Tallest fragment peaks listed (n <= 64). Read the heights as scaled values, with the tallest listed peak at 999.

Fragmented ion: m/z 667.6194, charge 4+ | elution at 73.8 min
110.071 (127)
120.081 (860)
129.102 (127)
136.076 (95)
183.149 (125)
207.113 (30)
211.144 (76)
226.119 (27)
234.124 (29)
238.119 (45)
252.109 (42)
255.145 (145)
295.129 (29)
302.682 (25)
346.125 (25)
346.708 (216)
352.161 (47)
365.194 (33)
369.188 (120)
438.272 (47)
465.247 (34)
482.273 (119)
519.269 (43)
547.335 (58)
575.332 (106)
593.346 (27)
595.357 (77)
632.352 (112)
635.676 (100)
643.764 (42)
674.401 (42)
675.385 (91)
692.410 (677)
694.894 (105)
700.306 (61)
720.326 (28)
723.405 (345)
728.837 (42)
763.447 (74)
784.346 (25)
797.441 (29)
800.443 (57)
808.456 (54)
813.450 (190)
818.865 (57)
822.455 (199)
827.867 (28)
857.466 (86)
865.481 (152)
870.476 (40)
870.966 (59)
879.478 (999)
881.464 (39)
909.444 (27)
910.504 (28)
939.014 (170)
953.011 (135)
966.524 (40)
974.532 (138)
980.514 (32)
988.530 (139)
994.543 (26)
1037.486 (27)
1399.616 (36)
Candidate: YRQALPQVRLYGPTNFAPIINHV
Match probability: 0.99
Lower-ranked matches: none close
Chemical formula: C124H191N35O31 | Monoisotopic mass: 2666.4445 Da | Matched intensity: 78% | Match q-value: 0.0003 | Taxon: Homo sapiens | Precursor neutral mass: 2666.448 Da
Ion assignments:
110.071 (127) [H immonium]
120.081 (860) [F immonium]
129.102 (127) [n/a]
136.076 (95) [Y immonium]
183.149 (125) [internal LP-CO]
207.113 (30) [n/a]
211.144 (76) [internal LP]
226.119 (27) [internal PQ]
234.124 (29) [n/a]
238.119 (45) [n/a]
252.109 (42) [internal NH]
255.145 (145) [y2]
295.129 (29) [n/a]
302.682 (25) [n/a]
346.125 (25) [n/a]
346.708 (216) [y6^2]
352.161 (47) [y3-NH3]
365.194 (33) [internal INH]
369.188 (120) [y3]
438.272 (47) [internal LPQV]
465.247 (34) [y4-NH3]
482.273 (119) [y4]
519.269 (43) [b4]
547.335 (58) [n/a]
575.332 (106) [internal PIINH]
593.346 (27) [n/a]
595.357 (77) [y5]
632.352 (112) [b5]
635.676 (100) [b16^3]
643.764 (42) [n/a]
674.401 (42) [n/a]
675.385 (91) [y6-NH3]
692.410 (677) [y6]
694.894 (105) [b11^2]
700.306 (61) [n/a]
720.326 (28) [n/a]
723.405 (345) [b12^2]
728.837 (42) [n/a]
763.447 (74) [y7]
784.346 (25) [n/a]
797.441 (29) [n/a]
800.443 (57) [n/a]
808.456 (54) [n/a]
813.450 (190) [b14-H2O^2]
818.865 (57) [n/a]
822.455 (199) [b14^2]
827.867 (28) [n/a]
857.466 (86) [b7]
865.481 (152) [n/a]
870.476 (40) [b15-H2O^2]
870.966 (59) [b15-NH3^2]
879.478 (999) [b15^2]
881.464 (39) [n/a]
909.444 (27) [n/a]
910.504 (28) [n/a]
939.014 (170) [n/a]
953.011 (135) [b16^2]
966.524 (40) [n/a]
974.532 (138) [n/a]
980.514 (32) [n/a]
988.530 (139) [b17^2]
994.543 (26) [n/a]
1037.486 (27) [n/a]
1399.616 (36) [n/a]

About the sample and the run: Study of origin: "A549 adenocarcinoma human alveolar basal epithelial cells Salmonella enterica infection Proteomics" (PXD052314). Species listed for the study: Escherichia coli and Homo sapiens. Recorded for this sample: strain: A549; material: cells. Protease: none. Setup: Orbitrap Exploris 480, HCD.